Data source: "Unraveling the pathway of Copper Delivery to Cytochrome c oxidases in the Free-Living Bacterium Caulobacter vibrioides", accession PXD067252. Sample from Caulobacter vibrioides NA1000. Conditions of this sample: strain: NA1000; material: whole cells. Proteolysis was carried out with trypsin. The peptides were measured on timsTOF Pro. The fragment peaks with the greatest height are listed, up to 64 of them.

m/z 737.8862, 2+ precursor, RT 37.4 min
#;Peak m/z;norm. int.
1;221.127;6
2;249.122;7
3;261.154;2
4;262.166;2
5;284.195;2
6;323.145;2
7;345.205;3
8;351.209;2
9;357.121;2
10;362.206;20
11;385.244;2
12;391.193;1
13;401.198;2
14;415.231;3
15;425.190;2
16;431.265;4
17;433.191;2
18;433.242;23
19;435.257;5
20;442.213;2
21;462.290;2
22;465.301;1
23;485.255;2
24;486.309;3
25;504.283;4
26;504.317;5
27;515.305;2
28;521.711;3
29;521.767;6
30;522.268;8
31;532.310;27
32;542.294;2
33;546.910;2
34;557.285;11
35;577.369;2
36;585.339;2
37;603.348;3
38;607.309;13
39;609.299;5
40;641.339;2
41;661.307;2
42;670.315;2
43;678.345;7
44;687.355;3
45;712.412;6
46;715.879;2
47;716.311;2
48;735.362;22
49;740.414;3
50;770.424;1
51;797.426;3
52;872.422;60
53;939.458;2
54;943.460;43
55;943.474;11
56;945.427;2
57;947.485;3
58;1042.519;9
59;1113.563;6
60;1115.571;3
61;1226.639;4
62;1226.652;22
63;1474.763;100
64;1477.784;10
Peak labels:
mz,ion
607.309,y(5)
678.345,y(6)
735.362,y(7)
872.422,y(8)
943.460,y(9)
1042.519,y(10)
521.767,y(10)(2+)
1113.563,y(11)
557.285,y(11)(2+)
1226.652,y(12)
687.355,y(13)(2+)
249.122,b(2)
362.206,b(3)
433.242,b(4)
532.310,b(5)
603.348,b(6)
740.414,b(7)
797.426,b(8)
661.307,y(6)-NH3
415.231,b(4)-H2O
585.339,b(6)-H2O
221.127,a(2)
504.317,a(5)
712.412,a(7)
1474.763,parent
284.195,int LAV
323.145,int HGAG
431.265,int FLAV
433.191,int GMLM
522.268,y(10)(2+) 13C
ID: TFLAVAHGAGMLMR
Estimated confidence: 99%
Next best: -
PTMs: none | Calculated monoisotopic mass: 1473.7585 Da | Backbone bonds with an ion: 9 of 13 | Organism: Caulobacter vibrioides | Measured neutral mass: 1473.758 Da | Residues the ladder does not order: G10-R14